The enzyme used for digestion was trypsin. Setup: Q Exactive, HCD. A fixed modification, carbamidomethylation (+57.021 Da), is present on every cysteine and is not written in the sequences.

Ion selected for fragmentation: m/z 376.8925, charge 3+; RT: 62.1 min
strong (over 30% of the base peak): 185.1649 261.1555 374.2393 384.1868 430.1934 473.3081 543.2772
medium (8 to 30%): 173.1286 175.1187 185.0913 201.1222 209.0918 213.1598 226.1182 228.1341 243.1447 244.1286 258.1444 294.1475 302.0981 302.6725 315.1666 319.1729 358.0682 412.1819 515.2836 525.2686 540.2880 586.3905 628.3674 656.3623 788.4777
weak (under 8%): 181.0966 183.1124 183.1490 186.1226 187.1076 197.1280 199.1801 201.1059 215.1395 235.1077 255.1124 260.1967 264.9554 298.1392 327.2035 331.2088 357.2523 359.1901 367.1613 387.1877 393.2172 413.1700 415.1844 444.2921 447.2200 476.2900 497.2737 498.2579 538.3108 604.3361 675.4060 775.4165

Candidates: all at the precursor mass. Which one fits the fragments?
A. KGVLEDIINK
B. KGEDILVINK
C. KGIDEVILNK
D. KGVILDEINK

Candidate B.

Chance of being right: 99%
Fragment annotation: 261.1555 y2 | 374.2393 y3 | 473.3081 y4 | 586.3905 y5 | 186.1226 b2 | 315.1666 b3 | 430.1934 b4 | 543.2772 b5 | 656.3623 b6 | 243.1447 y2-H2O | 244.1286 y2-NH3 | 298.1392 b3-NH3 | 412.1819 b4-H2O | 413.1700 b4-NH3 | 525.2686 b5-H2O | 515.2836 a5 | 628.3674 a6 | 185.1649 int LV-CO | 213.1598 int LV | 228.1341 int IN | 302.0981 int GED | 327.2035 int VIN | 415.1844 int GEDI